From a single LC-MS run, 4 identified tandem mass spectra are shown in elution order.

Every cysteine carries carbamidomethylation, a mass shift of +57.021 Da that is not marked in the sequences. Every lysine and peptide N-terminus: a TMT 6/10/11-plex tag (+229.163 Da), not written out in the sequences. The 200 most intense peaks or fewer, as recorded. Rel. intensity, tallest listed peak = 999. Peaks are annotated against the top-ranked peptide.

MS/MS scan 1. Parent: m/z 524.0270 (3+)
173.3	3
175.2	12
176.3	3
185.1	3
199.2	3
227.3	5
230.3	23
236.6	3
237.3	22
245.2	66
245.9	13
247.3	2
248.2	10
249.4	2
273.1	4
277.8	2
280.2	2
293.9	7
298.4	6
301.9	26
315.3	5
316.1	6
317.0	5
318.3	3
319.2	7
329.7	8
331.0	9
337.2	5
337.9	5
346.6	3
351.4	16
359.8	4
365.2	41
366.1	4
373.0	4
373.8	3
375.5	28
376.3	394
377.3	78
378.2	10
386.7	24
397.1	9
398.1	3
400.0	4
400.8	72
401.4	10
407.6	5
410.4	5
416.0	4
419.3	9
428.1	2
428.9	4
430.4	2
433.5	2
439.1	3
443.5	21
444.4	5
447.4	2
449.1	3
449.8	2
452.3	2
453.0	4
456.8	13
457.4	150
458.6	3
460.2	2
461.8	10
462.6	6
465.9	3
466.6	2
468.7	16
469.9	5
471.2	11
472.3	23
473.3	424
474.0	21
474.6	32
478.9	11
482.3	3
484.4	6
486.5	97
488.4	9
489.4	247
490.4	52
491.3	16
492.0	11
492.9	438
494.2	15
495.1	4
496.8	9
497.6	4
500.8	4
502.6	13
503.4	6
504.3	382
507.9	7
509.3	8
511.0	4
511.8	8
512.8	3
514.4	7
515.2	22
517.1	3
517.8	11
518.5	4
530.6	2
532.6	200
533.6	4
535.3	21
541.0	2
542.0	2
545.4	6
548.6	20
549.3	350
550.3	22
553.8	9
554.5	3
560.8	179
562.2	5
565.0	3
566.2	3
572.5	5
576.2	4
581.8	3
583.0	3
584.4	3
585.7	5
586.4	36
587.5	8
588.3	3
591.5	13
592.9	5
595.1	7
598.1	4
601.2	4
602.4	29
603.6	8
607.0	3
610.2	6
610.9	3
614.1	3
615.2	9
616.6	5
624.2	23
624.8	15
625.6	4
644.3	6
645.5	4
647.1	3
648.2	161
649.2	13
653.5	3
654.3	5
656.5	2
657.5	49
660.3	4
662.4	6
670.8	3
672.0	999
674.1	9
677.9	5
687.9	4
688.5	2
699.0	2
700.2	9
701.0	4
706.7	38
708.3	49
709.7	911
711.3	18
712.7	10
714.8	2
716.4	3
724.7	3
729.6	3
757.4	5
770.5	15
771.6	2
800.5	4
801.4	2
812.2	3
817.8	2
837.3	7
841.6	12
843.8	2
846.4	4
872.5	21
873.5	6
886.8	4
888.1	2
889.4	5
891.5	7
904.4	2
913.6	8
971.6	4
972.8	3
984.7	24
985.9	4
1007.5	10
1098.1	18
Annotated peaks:
237.3 y(2)^2
365.2 b(3)^2
376.3 y(1)
377.3 y(1)+i
400.8 b(4)^2
473.3 y(2)
549.3 b(7)^2
586.4 y(3)
587.5 y(3)+i
657.5 y(4)
984.7 b(6)
Best match: KAAALAIPK
Estimated confidence: 99%
Also possible: n/a
Explained intensity: 22%
Protein: AP-3 complex subunit beta (PAPYR_3863, A0ABQ8URH9)
Protein positions: 142-150

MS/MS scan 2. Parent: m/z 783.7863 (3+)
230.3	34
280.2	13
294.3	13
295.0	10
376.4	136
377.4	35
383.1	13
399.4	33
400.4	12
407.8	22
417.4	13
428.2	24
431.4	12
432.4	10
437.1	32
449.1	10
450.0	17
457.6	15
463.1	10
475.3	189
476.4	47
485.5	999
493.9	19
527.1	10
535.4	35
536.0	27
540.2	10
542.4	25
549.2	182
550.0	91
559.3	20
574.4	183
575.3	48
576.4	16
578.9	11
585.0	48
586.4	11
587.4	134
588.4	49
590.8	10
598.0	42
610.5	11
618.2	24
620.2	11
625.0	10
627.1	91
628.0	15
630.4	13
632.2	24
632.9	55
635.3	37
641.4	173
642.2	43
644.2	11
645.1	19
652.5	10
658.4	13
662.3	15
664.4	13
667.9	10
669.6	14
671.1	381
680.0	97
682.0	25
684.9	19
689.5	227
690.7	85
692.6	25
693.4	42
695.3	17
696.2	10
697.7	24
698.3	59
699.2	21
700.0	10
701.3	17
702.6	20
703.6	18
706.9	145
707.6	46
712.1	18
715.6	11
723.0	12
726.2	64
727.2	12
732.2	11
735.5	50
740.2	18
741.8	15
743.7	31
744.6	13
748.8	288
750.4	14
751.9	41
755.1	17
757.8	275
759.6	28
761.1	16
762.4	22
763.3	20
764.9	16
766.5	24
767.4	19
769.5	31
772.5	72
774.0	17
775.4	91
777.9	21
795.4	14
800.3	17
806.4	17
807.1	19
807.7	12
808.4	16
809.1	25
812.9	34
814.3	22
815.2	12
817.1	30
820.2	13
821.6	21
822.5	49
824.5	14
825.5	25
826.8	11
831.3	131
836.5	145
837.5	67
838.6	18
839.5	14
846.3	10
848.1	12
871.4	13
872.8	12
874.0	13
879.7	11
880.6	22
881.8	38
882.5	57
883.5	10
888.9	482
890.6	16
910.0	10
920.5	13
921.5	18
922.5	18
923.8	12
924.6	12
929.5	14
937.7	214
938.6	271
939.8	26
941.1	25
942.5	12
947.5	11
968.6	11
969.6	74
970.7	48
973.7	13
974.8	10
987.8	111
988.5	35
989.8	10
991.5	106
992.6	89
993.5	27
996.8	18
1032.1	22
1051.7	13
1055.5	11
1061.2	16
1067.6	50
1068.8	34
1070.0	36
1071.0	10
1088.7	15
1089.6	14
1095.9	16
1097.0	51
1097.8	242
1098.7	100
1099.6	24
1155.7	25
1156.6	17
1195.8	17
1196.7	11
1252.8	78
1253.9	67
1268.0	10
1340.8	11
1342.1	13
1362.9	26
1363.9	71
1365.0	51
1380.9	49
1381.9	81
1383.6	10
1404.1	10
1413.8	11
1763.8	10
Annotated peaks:
376.4 y(1)
377.4 y(1)+i
399.4 b(3)^2
475.3 y(2)
476.4 y(2)+i
485.5 b(5)^2
549.2 b(6)^2
574.4 y(3)
575.3 y(3)+i
587.4 b(1)
588.4 b(1)+i
598.0 b(7)^2
627.1 y(9)^2
641.4 b(8)^2
689.5 y(4)
706.9 b(9)^2
757.8 b(10)^2
769.5 a(3)
831.3 b(11)^2
836.5 y(5)
888.9 b(12)^2
937.7 y(6) or b(13)^2
969.6 b(5)
970.7 b(5)+i
987.8 b(14)^2
1097.8 b(6)
1098.7 b(6)+i
1155.7 y(8)
1156.6 y(8)+i
1252.8 y(9)
1253.9 y(9)+i
1380.9 y(10)
Best match: KPLGDQPSMTFDVVK
Estimated confidence: 99%
Also possible: n/a
Explained intensity: 50%
Protein: Non-specific serine/threonine protein kinase (PAPYR_10880, A0ABQ8UAS8)
Protein positions: 40-54

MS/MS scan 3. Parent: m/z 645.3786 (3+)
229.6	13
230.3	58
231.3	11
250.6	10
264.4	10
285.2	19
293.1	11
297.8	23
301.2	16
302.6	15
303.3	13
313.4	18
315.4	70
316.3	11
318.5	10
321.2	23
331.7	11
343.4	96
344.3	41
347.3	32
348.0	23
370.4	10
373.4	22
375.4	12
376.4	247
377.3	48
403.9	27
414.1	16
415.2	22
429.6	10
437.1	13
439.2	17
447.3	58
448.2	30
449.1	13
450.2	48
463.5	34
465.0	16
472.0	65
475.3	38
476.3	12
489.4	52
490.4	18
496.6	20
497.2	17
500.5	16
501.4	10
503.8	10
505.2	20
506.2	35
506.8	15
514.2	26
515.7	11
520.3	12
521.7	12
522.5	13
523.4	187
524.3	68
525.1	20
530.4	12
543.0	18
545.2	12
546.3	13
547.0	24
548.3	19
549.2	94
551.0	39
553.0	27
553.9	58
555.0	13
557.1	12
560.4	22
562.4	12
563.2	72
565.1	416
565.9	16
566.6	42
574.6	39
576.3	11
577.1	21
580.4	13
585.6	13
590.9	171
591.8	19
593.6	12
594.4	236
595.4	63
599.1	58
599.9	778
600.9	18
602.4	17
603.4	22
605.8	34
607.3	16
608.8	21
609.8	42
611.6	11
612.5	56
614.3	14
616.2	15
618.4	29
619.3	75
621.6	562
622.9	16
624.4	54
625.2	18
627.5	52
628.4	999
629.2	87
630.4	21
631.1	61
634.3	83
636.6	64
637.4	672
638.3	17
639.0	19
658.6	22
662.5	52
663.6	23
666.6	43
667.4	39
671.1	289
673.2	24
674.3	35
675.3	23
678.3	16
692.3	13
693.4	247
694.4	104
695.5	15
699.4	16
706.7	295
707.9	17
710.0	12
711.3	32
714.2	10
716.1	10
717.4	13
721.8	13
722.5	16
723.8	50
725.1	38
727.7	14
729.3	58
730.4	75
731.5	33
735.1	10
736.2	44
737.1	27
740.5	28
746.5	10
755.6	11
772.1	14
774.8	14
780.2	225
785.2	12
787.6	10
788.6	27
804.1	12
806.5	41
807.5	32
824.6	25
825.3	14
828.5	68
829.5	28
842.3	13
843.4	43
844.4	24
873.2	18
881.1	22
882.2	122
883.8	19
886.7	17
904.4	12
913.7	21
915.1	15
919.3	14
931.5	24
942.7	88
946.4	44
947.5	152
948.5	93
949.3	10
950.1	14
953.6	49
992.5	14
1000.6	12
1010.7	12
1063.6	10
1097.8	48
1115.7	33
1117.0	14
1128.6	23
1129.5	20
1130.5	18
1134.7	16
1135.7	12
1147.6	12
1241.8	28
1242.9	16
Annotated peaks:
376.4 y(1)
377.3 y(1)+i
523.4 y(2)
524.3 y(2)+i
565.1 b(8)^2
594.4 y(3)
595.4 y(3)+i
621.6 b(9)^2
671.1 b(10)^2
693.4 y(4)
694.4 y(4)+i
706.7 b(11)^2
780.2 b(12)^2
828.5 b(6)
829.5 b(6)+i
942.7 b(7)
1128.6 b(8)
1129.5 b(8)+i
1241.8 b(9)
1242.9 b(9)+i
Best match: TDVALVNWIVAM(+15.99)K
Estimated confidence: 90%
Also possible: n/a
Explained intensity: 30%

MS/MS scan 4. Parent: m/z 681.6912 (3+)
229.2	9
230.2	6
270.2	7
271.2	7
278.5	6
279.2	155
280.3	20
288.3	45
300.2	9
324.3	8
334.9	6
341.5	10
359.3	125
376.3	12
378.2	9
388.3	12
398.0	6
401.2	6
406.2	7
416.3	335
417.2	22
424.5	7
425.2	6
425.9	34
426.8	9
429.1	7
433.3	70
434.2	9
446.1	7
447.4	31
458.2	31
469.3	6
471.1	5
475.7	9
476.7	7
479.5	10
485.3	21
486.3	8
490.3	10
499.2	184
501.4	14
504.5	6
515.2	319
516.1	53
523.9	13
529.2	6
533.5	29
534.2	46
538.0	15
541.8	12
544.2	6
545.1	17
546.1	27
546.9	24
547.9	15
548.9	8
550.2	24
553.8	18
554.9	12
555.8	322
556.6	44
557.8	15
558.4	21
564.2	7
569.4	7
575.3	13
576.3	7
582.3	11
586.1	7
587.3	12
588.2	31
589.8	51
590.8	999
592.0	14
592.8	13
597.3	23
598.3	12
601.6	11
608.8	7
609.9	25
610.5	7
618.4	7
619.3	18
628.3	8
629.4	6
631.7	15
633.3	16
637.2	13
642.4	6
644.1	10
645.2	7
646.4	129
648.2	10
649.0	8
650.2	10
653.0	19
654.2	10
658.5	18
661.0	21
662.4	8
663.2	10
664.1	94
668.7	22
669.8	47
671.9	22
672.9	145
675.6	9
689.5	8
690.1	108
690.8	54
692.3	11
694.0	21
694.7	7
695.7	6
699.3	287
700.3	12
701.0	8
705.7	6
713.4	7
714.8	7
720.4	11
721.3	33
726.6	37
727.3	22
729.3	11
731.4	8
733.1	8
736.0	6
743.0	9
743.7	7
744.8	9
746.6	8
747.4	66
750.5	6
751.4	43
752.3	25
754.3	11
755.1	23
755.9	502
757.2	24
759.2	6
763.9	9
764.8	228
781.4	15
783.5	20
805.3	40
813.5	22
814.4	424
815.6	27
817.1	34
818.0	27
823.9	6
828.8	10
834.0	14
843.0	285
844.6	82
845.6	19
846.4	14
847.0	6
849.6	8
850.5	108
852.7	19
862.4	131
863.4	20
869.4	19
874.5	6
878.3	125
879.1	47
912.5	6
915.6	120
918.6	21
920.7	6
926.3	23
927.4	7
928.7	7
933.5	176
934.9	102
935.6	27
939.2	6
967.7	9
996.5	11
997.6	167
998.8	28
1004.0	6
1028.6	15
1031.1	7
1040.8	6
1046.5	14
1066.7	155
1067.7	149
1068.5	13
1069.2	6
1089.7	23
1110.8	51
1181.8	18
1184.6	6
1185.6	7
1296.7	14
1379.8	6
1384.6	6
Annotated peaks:
288.3 y(2)
359.3 y(3)
416.3 y(4)
417.2 y(4)+i
499.2 b(6)^2
515.2 y(5)
516.1 y(5)+i
555.8 b(7)^2
558.4 b(3)
590.8 b(8)^2
597.3 y(11)^2
646.4 y(6)
699.3 b(10)^2
721.3 b(4)
747.4 y(7)
755.9 b(11)-H2O^2
764.8 b(11)^2
814.4 b(12)^2
843.0 b(13)^2
850.5 b(5)
862.4 y(8)
863.4 y(8)+i
878.3 b(14)^2
933.5 y(9)
934.9 b(15)^2
997.6 b(6)
Best match: AWAYEFLADTMVGAIR
Estimated confidence: 99%
Also possible: n/a
Explained intensity: 60%
Protein: MYND-type domain-containing protein (PAPYR_369, A0ABQ8UVK3)
Protein positions: 522-537

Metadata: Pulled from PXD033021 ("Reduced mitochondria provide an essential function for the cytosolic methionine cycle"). This sample is of Paratrimastix pyriformis origin. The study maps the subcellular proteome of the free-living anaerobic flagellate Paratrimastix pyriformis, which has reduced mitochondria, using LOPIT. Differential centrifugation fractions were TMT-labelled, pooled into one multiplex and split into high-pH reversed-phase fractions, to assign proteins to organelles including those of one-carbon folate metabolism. Experimental condition: material: cells; tmt channels: differential centrifugation subcellular fractions (LOPIT). Digestion enzyme: trypsin. MS/MS on Orbitrap Fusion, fragmentation by CID. The fragment scans are low resolution (about ±0.5 m/z).